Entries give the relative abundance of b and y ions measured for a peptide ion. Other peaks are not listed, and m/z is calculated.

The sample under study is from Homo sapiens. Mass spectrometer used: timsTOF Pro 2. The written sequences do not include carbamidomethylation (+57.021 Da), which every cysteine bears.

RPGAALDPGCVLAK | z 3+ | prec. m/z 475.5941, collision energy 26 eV
[218.150,35] y2
[311.183,15] b3
[341.188,28] b7++
[372.707,34] y7++
[382.220,19] b4
[430.221,22] y8++
[430.302,12] y4
[453.257,63] b5
[522.281,2] y10++
[566.341,45] b6
[590.333,14] y5
[634.837,26] y13++
[647.354,39] y6
[681.368,100] b7
[744.407,13] y7
[835.442,20] b9
[859.434,43] y8
[995.473,24] b10

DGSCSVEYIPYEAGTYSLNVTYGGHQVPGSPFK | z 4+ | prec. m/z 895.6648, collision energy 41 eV
[507.150,89] b5
[632.340,74] y6
[731.409,82] y7
[735.261,74] b7
[894.457,100] y17++
[898.325,83] b8
[1011.409,51] b9
[1026.513,74] y19++
[1055.024,86] y20++

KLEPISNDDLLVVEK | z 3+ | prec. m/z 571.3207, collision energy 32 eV
[276.155,7] y2
[334.703,18] b6++
[371.229,28] b3
[375.224,37] y3
[449.237,16] b8++
[468.282,37] b4
[474.292,26] y4
[506.751,17] b9++
[522.782,22] y9++
[566.298,18] y10++
[581.366,60] b5
[587.376,100] y5
[668.398,18] b6
[669.369,18] b12++
[671.367,22] y12++
[700.460,33] y6
[735.888,22] y13++
[782.441,9] b7
[783.425,15] b14++
[815.487,34] y7
[897.468,14] b8
[930.514,26] y8
[1012.495,23] b9
[1044.557,8] y9
[1125.579,11] b10
[1131.589,4] y10
[1238.663,12] b11
[1337.731,13] b12

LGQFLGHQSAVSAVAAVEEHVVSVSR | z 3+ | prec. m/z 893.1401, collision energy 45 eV
[299.171,54] b3
[361.219,55] y3
[392.227,71] y7++
[446.240,48] b4
[448.251,37] y4
[484.751,53] b9++
[547.320,79] y5
[559.324,70] b5
[569.804,100] b11++
[570.804,74] y10++
[606.323,49] y11++
[613.320,46] b12++
[641.841,45] y12++
[646.388,38] y6
[648.838,57] b13++
[691.375,32] y13++
[698.373,58] b14++
[733.891,46] b15++
[753.404,48] b7
[769.410,62] b16++
[783.447,6] y7
[818.944,52] b17++
[855.463,25] y17++
[912.490,49] y8
[963.008,52] y19++
[1039.532,38] b10
[1041.532,44] y9
[1060.048,45] y21++
[1116.590,32] y22++
[1138.600,31] b11
[1140.601,38] y10
[1190.124,23] y23++
[1211.638,30] y11
[1225.632,63] b12
[1282.664,16] y25++
[1282.675,13] y12
[1381.743,30] y13
[1395.738,46] b14
[1537.812,5] b16

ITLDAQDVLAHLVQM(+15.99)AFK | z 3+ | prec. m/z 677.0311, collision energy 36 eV
[640.312,72] y5
[851.435,71] y15++
[852.465,63] y7
[958.501,100] y17++
[989.524,83] y8
[1060.561,52] y9
[1173.645,47] y10

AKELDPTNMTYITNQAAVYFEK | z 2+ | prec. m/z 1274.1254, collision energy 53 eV
[423.224,66] y3
[557.293,55] b5
[586.287,71] y4
[685.356,67] y5
[755.393,27] b7
[756.393,65] y6
[827.430,45] y7
[869.436,100] b8
[1170.579,21] y10